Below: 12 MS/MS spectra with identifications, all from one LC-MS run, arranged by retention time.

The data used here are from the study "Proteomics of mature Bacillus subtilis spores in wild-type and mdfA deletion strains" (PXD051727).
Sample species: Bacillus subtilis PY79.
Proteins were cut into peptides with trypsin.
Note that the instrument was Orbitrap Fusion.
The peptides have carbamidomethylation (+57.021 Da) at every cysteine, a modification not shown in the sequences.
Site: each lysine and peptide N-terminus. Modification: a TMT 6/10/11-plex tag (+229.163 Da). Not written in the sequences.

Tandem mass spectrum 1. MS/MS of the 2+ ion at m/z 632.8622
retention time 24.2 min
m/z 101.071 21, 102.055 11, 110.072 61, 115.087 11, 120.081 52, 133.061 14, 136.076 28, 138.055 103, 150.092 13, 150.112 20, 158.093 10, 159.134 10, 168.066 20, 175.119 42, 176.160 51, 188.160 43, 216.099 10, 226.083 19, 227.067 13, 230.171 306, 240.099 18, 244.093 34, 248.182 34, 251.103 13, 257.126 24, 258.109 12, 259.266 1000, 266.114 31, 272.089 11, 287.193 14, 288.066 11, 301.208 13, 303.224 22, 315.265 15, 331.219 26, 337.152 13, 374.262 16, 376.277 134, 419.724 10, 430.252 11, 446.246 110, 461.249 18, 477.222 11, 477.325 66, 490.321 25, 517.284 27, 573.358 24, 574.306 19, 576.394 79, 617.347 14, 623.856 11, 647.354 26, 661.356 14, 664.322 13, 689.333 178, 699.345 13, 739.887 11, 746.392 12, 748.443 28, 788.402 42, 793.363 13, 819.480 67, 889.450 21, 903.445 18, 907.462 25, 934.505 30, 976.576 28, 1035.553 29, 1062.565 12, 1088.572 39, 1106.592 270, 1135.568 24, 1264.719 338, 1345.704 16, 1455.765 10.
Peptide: TDAGDVTK, 99%
Modified residues: only the fixed ones
Calculated mass: 1263.7076 Da
Taxon: Bacillus subtilis
Neutral mass: 1263.710 Da
Peak identities: 1264.719 prec, 230.171 tag ion, 689.333 b5, 376.277 y1, 446.246 b2, 576.394 y3, 819.480 y6, 477.325 y2, 788.402 b6, 244.093 int(DAG), 934.505 y7, 748.443 y5, 517.284 b3, 331.219 b1, 303.224 a1, 889.450 b7, 574.306 b4, 623.856 prec-H2O++

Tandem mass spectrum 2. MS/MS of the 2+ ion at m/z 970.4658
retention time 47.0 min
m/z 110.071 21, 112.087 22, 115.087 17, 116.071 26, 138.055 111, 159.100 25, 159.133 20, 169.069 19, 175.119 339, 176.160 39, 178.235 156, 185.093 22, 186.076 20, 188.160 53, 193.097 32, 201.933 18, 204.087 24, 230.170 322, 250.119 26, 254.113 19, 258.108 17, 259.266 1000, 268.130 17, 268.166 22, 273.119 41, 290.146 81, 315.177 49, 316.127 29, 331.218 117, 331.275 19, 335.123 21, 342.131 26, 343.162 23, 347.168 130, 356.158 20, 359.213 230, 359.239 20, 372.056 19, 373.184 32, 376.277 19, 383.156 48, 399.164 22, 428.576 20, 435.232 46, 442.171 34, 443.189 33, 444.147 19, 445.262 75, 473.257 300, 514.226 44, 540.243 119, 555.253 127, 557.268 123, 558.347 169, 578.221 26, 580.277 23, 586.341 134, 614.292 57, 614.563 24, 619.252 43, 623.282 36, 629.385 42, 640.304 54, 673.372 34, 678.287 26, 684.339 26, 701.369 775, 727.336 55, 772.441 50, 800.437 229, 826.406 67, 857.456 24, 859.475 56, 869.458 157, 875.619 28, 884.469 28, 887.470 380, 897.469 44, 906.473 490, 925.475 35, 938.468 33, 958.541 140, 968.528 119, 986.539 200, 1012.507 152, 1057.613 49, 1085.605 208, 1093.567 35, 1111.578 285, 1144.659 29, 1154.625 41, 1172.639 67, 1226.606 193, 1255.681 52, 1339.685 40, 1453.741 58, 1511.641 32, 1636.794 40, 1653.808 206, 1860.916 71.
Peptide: ENIDVSVVSM[Oxidation]PSM[Oxidation]DR, 99%
Modified residues: oxidation on M10 and oxidation on M13
Calculated mass: 1938.9230 Da
Taxon: Bacillus subtilis
Neutral mass: 1938.917 Da
Peak identities: 701.369 b4, 887.470 b6, 175.119 y1, 230.170 tag ion, 473.257 b2, 359.213 b1, 800.437 b5, 1085.605 b8, 986.539 b7, 558.347 a3, 869.458 b6-H2O, 958.541 a7, 586.341 b3, 557.268 y5-CH4SO, 968.528 b7-H2O, 331.218 a1, 290.146 y2, 445.262 a2, 1172.639 b9, 859.475 a6, 1255.681 b10-CH4SO, 772.441 a5, 1057.613 a8, 273.119 y2-NH3, 1154.625 b9-H2O, 673.372 a4, 938.468 prec-CH4SO++, 373.184 y3-CH4SO, 684.339 b4-NH3, 343.162 int(NID), 112.087 imm R-NH3

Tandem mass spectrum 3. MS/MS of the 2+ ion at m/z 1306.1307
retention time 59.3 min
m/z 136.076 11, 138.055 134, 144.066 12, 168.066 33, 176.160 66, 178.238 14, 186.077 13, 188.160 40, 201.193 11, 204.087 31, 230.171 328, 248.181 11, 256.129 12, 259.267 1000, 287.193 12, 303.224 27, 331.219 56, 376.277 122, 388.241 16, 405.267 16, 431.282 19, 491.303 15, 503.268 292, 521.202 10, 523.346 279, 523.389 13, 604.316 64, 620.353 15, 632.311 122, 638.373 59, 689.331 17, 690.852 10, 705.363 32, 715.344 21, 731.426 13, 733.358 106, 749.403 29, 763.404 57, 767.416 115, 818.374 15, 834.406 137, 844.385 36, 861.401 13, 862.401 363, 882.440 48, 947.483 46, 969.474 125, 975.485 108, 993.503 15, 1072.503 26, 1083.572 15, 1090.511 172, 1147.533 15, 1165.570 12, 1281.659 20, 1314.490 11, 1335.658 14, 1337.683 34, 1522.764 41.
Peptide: TGDETEINGQGPTISDEDFK, 90%
Modified residues: only the fixed ones
Calculated mass: 2610.2703 Da
Taxon: Bacillus subtilis
Neutral mass: 2610.247 Da
Peak identities: 862.401 b6, 230.171 tag ion, 503.268 b3, 523.346 y2, 834.406 a6, 969.474 y6, 376.277 y1, 632.311 b4, 767.416 y4, 975.485 b7, 733.358 b5, 604.316 a4, 638.373 y3, 331.219 b1, 882.440 y5, 1522.764 y12, 844.385 b6-H2O, 1337.683 y10, 705.363 a5, 749.403 y4-H2O, 303.224 a1, 1072.503 b8-NH3, 715.344 b5-H2O, 388.241 b2, 256.129 int(GPT)

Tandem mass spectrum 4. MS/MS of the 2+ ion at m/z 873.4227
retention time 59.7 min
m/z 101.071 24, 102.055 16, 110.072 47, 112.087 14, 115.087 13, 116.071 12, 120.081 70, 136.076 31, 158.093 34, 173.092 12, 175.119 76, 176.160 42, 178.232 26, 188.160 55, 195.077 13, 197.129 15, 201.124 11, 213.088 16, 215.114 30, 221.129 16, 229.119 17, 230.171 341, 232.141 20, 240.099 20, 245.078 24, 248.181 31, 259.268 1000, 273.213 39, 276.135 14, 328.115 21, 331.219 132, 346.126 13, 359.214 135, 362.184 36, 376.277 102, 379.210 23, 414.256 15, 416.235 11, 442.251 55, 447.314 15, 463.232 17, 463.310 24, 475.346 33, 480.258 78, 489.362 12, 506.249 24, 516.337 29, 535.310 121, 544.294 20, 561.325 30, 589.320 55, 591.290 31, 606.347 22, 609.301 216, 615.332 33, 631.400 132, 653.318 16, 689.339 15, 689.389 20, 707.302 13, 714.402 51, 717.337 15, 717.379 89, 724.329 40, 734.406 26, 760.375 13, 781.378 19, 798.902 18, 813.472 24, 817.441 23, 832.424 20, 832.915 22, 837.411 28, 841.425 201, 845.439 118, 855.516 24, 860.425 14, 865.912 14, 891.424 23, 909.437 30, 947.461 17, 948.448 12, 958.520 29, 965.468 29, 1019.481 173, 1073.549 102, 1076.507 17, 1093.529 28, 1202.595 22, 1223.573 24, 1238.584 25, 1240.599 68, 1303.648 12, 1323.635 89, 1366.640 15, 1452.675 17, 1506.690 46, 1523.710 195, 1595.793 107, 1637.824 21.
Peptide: EM[Oxidation]FQQIDETFGR, 99%
Modified residues: oxidation on M2
Calculated mass: 1744.8293 Da
Taxon: Bacillus subtilis
Neutral mass: 1744.831 Da
Peak identities: 230.171 tag ion, 609.301 y5, 841.425 prec-CH4SO++, 359.214 b1, 331.219 a1, 845.439 b5-CH4SO, 1073.549 b7-CH4SO, 717.379 b4-CH4SO, 1323.635 y11-CH4SO, 480.258 y4, 175.119 y1, 120.081 imm F, 1240.599 y10, 442.251 b2-CH4SO, 589.320 b3-CH4SO, 724.329 y6, 362.184 y3-NH3, 158.093 y1-NH3, 591.290 y5-H2O, 909.437 b5, 215.114 y2-NH3, 958.520 b6-CH4SO, 965.468 y8, 837.411 y7, 1093.529 y9, 1223.573 y10-NH3, 101.071 imm Q, 506.249 b2, 379.210 y3, 891.424 b5-H2O, 1202.595 b8-CH4SO, 328.115 int(DET-H2O), 232.141 y2, 781.378 b4, 1076.507 y9-NH3, 947.461 y8-H2O, 463.232 y4-NH3, 102.055 imm E, 653.318 b3, 112.087 imm R-NH3, 707.302 y6-NH3, 346.126 int(DET), 948.448 y8-NH3, 1303.648 b9-CH4SO

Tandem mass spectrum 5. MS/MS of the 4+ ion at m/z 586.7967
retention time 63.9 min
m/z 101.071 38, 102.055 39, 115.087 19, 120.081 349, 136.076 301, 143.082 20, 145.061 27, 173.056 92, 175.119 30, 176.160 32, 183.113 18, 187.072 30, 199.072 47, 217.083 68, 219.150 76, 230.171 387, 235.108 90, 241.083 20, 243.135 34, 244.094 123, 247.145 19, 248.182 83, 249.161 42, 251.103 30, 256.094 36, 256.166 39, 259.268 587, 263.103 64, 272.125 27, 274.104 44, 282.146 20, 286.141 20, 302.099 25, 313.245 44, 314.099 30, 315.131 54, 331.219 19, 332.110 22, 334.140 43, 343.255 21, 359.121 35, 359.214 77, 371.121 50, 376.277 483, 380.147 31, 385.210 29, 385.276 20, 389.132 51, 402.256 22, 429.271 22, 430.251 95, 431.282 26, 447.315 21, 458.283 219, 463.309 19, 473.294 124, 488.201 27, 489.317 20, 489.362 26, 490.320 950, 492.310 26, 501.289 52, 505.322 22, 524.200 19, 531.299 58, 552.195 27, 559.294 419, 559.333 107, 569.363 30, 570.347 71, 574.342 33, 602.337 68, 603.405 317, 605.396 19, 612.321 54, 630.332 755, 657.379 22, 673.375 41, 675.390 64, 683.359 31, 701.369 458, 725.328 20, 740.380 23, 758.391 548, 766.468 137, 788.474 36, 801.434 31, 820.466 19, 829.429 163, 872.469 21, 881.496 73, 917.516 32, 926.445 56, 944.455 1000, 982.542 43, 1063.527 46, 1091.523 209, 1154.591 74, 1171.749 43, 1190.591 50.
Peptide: EAEAAGADFVGDTDYINK, 99%
Modified residues: only the fixed ones
Calculated mass: 2343.1636 Da
Taxon: Bacillus subtilis
Neutral mass: 2343.158 Da
Peak identities: 944.455 b8, 490.320 y2, 630.332 b4, 758.391 b6, 376.277 y1, 701.369 b5, 559.294 b3, 230.171 tag ion, 120.081 imm F, 603.405 y3, 136.076 imm Y, 1091.523 b9, 829.429 b7, 766.468 y4, 473.294 y2-NH3, 244.094 int(GAD), 430.251 b2, 173.056 int(GD), 235.108 int(DF-CO), 359.214 b1, 219.150 int(FV-CO), 1154.591 y8, 881.496 y5, 217.083 int(DT), 602.337 a4, 263.103 int(DF), 531.299 a3, 926.445 b8-H2O, 315.131 int(AGAD), 612.321 b4-H2O, 389.132 int(GDTD), 1190.591 b10, 199.072 int(DT-H2O), 1063.527 a9, 274.104 int(GDT), 334.140 int(ADF), 982.542 y6, 673.375 a5, 102.055 imm E, 256.094 int(GDT-H2O), 683.359 b5-H2O, 801.434 a7, 380.147 int(TDY), 187.072 int(AD), 314.099 int(DTD-H2O), 272.125 int(AEA), 145.061 int(GD-CO), 740.380 b6-H2O, 332.110 int(DTD), 402.256 a2, 143.082 int(AA), 247.145 int(FV), 331.219 a1, 115.087 int(AA-CO)

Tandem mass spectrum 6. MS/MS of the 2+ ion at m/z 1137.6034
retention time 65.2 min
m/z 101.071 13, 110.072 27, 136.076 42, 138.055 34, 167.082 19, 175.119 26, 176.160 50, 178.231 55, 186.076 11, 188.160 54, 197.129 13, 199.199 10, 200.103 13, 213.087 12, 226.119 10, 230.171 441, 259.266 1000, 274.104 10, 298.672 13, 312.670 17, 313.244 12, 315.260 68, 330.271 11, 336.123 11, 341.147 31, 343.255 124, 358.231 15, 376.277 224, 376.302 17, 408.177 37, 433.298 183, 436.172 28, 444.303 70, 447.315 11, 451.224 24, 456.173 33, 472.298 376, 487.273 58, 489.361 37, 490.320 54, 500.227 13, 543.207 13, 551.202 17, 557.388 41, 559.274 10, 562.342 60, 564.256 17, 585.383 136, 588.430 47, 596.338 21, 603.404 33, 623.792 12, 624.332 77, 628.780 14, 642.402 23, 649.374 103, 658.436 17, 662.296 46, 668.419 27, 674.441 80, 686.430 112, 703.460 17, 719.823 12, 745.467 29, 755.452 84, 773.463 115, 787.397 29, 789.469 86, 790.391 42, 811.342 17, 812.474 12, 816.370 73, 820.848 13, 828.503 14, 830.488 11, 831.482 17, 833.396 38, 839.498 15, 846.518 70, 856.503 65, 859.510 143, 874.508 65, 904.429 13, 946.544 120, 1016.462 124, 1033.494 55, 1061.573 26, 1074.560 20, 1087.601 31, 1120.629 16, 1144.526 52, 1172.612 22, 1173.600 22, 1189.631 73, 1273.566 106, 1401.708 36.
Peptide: LEITSTPNQDSPLSEGK, 90%
Modified residues: only the fixed ones
Calculated mass: 2273.2157 Da
Taxon: Bacillus subtilis
Neutral mass: 2273.192 Da
Peak identities: 230.171 tag ion, 472.298 b2, 376.277 y1, 433.298 y2, 859.510 y6, 585.383 b3, 343.255 b1, 946.544 y7, 773.463 b5, 686.430 b4, 649.374 y4, 755.452 b5-H2O, 1189.631 y9, 444.303 a2, 846.518 a6, 315.260 a1, 856.503 b6-H2O, 874.508 b6, 562.342 y3, 557.388 a3, 745.467 a5, 668.419 b4-H2O, 1061.573 y8, 1172.612 y9-NH3, 658.436 a4, 101.071 imm Q, 274.104 int(SEG)

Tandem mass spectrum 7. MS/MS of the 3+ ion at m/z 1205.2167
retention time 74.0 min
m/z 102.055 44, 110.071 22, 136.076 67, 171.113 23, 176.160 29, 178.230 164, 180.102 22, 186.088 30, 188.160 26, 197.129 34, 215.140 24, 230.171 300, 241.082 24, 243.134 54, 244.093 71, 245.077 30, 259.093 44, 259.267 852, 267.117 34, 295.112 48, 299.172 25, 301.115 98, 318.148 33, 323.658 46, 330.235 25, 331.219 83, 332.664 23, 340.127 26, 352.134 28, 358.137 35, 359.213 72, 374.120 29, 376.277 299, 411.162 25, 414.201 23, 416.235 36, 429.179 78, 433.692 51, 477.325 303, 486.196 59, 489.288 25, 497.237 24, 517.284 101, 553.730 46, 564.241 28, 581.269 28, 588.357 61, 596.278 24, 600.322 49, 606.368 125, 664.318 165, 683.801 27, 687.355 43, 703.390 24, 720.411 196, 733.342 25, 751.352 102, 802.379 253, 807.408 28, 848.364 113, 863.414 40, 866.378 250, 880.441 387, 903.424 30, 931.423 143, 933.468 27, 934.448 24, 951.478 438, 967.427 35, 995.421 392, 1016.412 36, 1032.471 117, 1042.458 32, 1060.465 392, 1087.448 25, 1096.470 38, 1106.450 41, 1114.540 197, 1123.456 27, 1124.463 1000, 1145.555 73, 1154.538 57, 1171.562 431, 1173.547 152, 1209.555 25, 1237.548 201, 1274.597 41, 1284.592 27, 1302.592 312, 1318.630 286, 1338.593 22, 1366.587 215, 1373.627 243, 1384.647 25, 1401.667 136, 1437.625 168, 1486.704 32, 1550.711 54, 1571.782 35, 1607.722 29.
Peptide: EGTM[Oxidation]SDEEIEAIGAGDQGLM[Oxidation]FGYACNETK, 99%
Modified residues: oxidation on M4 and oxidation on M20
Calculated mass: 3612.6312 Da
Taxon: Bacillus subtilis
Neutral mass: 3612.628 Da
Peak identities: 1124.463 b8, 951.478 y6, 1171.562 y8, 1060.465 b8-CH4SO, 995.421 b7, 880.441 y5, 1302.592 b10-CH4SO, 477.325 y2, 230.171 tag ion, 376.277 y1, 1318.630 y9, 802.379 b6-CH4SO, 866.378 b6, 1373.627 b11-CH4SO, 1366.587 b10, 1237.548 b9, 1114.540 y7, 720.411 y4, 1437.625 b11, 664.318 b4, 1173.547 b9-CH4SO, 931.423 y14-NH3++, 1401.667 y10-CH4SO, 606.368 y3, 1032.471 y17++, 848.364 b6-H2O, 751.352 b5, 517.284 b3, 301.115 int(GDQ), 331.219 a1, 359.213 b1, 244.093 int(DQ), 136.076 imm Y, 588.357 y3-H2O, 1154.538 y8-NH3, 243.134 int(EI), 1550.711 b12, 600.322 b4-CH4SO, 295.112 int(M[Oxidation]F), 102.055 imm E, 259.093 int(EE), 687.355 b5-CH4SO, 1106.450 b8-H2O, 863.414 y5-NH3, 1096.470 a8, 416.235 b2, 967.427 a7, 358.137 int(GDQG), 1571.782 y12-CH4SO, 267.117 int(M[Oxidation]F-CO), 318.148 int(GLM[Oxidation]), 186.088 int(QG), 245.077 int(DE), 1607.722 b13, 374.120 int(DEE), 352.134 int(M[Oxidation]FG), 933.468 y6-H2O, 489.288 a3, 1209.555 a9, 299.172 int(QGL), 733.342 y10++, 215.140 int(EI-CO), 241.082 int(EE-H2O), 703.390 y4-NH3, 934.448 y6-NH3, 414.201 int(DQGL), 171.113 int(IG), 1338.593 a10

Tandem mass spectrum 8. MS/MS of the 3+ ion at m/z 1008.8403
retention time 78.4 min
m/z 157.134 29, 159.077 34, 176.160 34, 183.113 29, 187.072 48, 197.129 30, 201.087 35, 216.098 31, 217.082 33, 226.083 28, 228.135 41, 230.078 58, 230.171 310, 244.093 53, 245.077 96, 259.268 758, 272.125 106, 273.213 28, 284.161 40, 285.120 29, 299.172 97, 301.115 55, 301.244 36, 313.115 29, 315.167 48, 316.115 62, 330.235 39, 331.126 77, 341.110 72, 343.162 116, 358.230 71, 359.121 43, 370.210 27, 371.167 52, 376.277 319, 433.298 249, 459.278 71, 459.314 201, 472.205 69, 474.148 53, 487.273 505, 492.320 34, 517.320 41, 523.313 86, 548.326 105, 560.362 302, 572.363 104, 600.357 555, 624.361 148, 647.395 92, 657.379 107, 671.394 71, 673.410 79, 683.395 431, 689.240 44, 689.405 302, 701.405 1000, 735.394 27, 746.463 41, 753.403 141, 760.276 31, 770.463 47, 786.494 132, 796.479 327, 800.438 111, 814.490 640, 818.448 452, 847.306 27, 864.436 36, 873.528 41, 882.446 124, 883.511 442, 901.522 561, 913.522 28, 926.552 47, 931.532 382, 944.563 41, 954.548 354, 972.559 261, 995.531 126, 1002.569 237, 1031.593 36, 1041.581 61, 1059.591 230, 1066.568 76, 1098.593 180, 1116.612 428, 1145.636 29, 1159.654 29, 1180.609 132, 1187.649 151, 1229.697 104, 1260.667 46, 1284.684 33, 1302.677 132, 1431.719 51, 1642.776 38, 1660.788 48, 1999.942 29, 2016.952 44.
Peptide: GAEITISASGADENDALNALEETM[Oxidation]K, 99%
Modified residues: oxidation on M24
Calculated mass: 3023.5011 Da
Taxon: Bacillus subtilis
Neutral mass: 3023.499 Da
Peak identities: 701.405 b5, 814.490 b6, 901.522 b7, 600.357 b4, 487.273 b3, 818.448 y5-CH4SO, 883.511 b7-H2O, 683.395 b5-H2O, 1116.612 b10, 931.532 y6-CH4SO, 954.548 b8-H2O, 796.479 b6-H2O, 376.277 y1, 230.171 tag ion, 689.405 y4-CH4SO, 560.362 y3-CH4SO, 972.559 b8, 1002.569 y7-CH4SO, 1059.591 b9, 459.314 y2-CH4SO, 1098.593 b10-H2O, 1187.649 b11, 624.361 y3, 753.403 y4, 1180.609 y8, 786.494 a6, 1302.677 b12, 995.531 y6, 882.446 y5, 1229.697 y9-CH4SO, 572.363 a4, 299.172 int(ALN), 245.077 int(DE), 523.313 y2, 673.410 a5, 331.126 int(SGAD), 1066.568 y7, 341.110 int(DEN-H2O), 358.230 b2, 459.278 a3, 316.115 int(ADE), 1041.581 b9-H2O, 230.078 int(ND), 301.115 int(NDA), 244.093 int(EN), 474.148 int(DEND), 1431.719 b13, 187.072 int(AD), 1660.788 b15, 359.121 int(DEN), 944.563 a8, 228.135 int(LN), 873.528 a7, 330.235 a2, 1642.776 b15-H2O, 1031.593 a9, 864.436 y5-H2O, 201.087 int(AE), 159.077 int(SA), 217.082 int(DE-CO), 216.098 int(ASG), 1159.654 a11, 226.083 int(EN-H2O), 370.210 int(ALNA), 735.394 y4-H2O

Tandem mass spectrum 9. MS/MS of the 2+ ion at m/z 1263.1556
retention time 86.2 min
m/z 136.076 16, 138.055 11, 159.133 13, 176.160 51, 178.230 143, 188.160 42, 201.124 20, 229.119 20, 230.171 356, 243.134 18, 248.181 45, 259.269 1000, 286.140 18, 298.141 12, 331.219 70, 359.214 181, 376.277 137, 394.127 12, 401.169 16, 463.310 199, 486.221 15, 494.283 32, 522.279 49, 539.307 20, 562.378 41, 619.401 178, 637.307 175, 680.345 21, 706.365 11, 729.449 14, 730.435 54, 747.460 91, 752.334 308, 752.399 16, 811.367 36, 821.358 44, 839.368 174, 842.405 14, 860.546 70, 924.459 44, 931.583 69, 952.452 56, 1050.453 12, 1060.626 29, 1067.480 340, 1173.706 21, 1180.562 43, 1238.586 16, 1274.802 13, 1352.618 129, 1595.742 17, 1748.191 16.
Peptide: EYDDSIDLGDIEALQGVSK, 99%
Modified residues: only the fixed ones
Calculated mass: 2524.2950 Da
Taxon: Bacillus subtilis
Neutral mass: 2524.297 Da
Peak identities: 230.171 tag ion, 1067.480 b7, 752.334 b4, 463.310 y2, 359.214 b1, 619.401 y4, 637.307 b3, 839.368 b5, 376.277 y1, 1352.618 b10, 747.460 y5, 331.219 a1, 860.546 y6, 931.583 y7, 952.452 b6, 730.435 y5-NH3, 522.279 b2, 924.459 a6, 821.358 b5-H2O, 1180.562 b8, 562.378 y3, 811.367 a5, 494.283 a2, 1060.626 y8, 1173.706 y9, 201.124 int(SI), 229.119 int(ID), 243.134 int(IE), 286.140 int(DLG), 401.169 int(DLGD), 136.076 imm Y, 729.449 y5-H2O, 394.127 int(YDD)

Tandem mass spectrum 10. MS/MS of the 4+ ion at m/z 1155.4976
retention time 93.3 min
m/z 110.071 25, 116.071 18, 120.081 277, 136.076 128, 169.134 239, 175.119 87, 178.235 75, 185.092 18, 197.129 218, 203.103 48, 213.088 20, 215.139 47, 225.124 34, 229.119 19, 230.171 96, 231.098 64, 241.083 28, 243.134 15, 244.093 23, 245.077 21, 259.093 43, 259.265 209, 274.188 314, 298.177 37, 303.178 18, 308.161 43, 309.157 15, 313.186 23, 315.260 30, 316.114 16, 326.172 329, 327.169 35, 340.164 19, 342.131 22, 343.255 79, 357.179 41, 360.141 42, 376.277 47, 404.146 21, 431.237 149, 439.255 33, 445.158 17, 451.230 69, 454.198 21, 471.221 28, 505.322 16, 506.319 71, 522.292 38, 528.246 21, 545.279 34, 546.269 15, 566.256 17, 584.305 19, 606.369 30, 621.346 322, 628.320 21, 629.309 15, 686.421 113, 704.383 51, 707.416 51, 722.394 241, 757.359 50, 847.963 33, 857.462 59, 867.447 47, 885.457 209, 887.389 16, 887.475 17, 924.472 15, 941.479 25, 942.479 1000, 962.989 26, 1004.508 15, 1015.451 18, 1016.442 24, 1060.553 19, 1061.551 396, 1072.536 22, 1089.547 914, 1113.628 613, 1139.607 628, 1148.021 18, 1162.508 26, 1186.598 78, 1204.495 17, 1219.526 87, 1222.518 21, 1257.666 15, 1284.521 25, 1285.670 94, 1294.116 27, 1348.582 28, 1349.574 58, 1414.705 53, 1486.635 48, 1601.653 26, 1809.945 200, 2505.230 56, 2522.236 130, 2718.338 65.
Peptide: LYDTYGFPVELTEEYAEDENM[Oxidation]TVDHEGFEEEM[Oxidation]NQQR, 90%
Modified residues: oxidation on M21 and oxidation on M32
Calculated mass: 4617.9791 Da
Taxon: Bacillus subtilis
Neutral mass: 4617.961 Da
Peak identities: 942.479 b6, 1089.547 b7, 1061.551 a7, 326.172 int(PVE), 621.346 b3, 120.081 imm F, 722.394 b4, 169.134 int(PV-CO), 197.129 int(PV), 885.457 b5, 431.237 y3, 136.076 imm Y, 230.171 tag ion, 1285.670 b9, 175.119 y1, 343.255 b1, 1186.598 b8, 506.319 b2, 231.098 int(TE), 857.462 a5, 1414.705 b10, 704.383 b4-H2O, 757.359 y6-CH4SO, 203.103 int(TE-CO), 867.447 b5-H2O, 215.139 int(LT), 259.093 int(EE), 308.161 int(PVE-H2O), 360.141 int(TEE), 225.124 int(EL-H2O), 545.279 y4, 439.255 int(PVEL), 315.260 a1, 241.083 int(EE-H2O), 1348.582 y11-CH4SO, 1162.508 y9-CH4SO, 110.071 imm H, 244.093 int(EN), 342.131 int(TEE-H2O), 628.320 y5-CH4SO, 245.077 int(ED), 213.088 int(TE-H2O), 229.119 int(VE), 303.178 y2, 1015.451 y8-CH4SO, 445.158 int(AEDE), 316.114 int(AED), 1257.666 a9, 924.472 b6-H2O, 243.134 int(EL)

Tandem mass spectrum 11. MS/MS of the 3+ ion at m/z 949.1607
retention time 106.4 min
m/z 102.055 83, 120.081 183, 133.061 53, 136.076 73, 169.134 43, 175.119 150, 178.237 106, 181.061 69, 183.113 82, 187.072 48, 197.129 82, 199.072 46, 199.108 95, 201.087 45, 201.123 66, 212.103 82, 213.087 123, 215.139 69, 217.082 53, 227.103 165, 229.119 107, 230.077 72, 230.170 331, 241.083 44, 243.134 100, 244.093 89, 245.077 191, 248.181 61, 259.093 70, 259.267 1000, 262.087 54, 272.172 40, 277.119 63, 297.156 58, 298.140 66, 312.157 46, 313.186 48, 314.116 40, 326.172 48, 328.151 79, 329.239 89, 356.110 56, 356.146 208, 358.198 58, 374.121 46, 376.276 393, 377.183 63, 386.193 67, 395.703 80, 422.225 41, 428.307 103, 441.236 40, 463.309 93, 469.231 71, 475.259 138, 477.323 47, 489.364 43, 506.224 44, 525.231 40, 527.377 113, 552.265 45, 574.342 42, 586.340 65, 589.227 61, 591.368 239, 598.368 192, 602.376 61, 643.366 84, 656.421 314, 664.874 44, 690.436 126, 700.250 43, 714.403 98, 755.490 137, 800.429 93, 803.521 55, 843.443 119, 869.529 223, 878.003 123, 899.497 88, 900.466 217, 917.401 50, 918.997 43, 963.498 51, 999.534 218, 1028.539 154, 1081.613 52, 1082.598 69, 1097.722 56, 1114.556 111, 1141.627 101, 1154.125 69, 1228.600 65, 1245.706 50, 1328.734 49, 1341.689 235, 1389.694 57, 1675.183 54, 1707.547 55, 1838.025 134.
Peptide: IENQEGVDNIDAILEVSDGLM[Oxidation]VAR, 90%
Modified residues: oxidation on M21
Calculated mass: 2844.4378 Da
Taxon: Bacillus subtilis
Neutral mass: 2844.460 Da
Peak identities: 230.170 tag ion, 1341.689 b10, 999.534 b7, 900.466 b6, 598.368 y6-CH4SO, 1028.539 y10-CH4SO, 175.119 y1, 843.443 b5, 1114.556 b8, 1141.627 y11-CH4SO, 714.403 b4, 800.429 y15-H2O++, 899.497 y9-CH4SO, 102.055 imm E, 586.340 b3, 1228.600 b9, 963.498 y9

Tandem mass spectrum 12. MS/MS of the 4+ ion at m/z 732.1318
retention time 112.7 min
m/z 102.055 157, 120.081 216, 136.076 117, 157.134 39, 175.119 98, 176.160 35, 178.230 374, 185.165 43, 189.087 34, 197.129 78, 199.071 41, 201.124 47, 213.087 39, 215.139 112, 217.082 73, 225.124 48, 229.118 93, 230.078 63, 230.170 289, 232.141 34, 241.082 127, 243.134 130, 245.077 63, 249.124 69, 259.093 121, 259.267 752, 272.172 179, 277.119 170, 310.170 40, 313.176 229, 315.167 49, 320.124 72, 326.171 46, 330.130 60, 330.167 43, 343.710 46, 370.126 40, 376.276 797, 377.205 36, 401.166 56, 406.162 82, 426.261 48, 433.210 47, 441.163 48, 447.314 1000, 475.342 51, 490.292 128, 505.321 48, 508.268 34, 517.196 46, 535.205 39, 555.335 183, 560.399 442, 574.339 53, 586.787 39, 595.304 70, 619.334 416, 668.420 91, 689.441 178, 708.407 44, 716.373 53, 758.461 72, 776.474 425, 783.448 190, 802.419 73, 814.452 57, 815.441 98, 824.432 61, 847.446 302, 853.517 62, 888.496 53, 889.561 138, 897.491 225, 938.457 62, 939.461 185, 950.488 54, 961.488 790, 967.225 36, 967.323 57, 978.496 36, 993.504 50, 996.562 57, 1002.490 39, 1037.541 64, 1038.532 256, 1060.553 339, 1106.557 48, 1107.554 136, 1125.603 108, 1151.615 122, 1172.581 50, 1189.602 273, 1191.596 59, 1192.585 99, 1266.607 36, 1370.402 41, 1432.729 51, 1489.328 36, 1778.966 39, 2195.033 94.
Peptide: M[Oxidation]LELDNVELEFEEEALSEIAK, 99%
Modified residues: oxidation on M1
Calculated mass: 2924.4982 Da
Taxon: Bacillus subtilis
Neutral mass: 2924.498 Da
Peak identities: 447.314 y2, 376.276 y1, 961.488 b6, 560.399 y3, 776.474 y5, 619.334 b3, 1060.553 b7, 847.446 b5, 230.170 tag ion, 1189.602 b8, 897.491 b6-CH4SO, 120.081 imm F, 783.448 b5-CH4SO, 555.335 b3-CH4SO, 689.441 y4, 277.119 int(EF), 102.055 imm E, 889.561 y6, 243.134 int(LE), 490.292 b2, 241.082 int(EE-H2O), 259.093 int(EE), 215.139 int(LE-CO), 1125.603 b8-CH4SO, 229.118 int(LD), 668.420 b4-CH4SO, 406.162 int(EFE), 217.082 int(SE), 758.461 y5-H2O, 249.124 int(EF-CO), 230.078 int(DN), 330.130 int(EEA), 996.562 b7-CH4SO, 1172.581 b8-NH3, 225.124 int(LE-H2O), 201.124 int(LS), 330.167 int(LSE), 199.071 int(SE-H2O), 535.205 int(EFEE), 377.205 b1, 189.087 int(SE-CO)